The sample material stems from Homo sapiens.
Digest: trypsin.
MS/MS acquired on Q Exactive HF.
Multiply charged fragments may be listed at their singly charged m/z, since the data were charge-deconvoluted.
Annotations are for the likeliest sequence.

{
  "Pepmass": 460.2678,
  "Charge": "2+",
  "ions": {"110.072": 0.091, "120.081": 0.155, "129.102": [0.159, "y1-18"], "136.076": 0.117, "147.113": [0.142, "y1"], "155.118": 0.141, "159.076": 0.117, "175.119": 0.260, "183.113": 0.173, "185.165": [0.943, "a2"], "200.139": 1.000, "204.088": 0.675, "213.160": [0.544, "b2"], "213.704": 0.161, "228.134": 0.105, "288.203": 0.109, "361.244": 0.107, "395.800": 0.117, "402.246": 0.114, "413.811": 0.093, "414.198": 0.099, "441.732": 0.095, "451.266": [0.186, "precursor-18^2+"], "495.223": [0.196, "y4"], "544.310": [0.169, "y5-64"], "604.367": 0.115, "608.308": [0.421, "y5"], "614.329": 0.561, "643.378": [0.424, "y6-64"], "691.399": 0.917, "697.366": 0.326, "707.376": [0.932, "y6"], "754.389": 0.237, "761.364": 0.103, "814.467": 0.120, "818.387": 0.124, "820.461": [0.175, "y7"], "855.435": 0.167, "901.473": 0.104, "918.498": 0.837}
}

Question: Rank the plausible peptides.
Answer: VLVLM[+15.9949]NSK
Certainty: very strong, 99%

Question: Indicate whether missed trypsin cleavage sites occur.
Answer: No, none.

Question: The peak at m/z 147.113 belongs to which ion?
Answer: The peak at m/z 147.113 is the ion y1, which here means the last residue (K), charge 1+.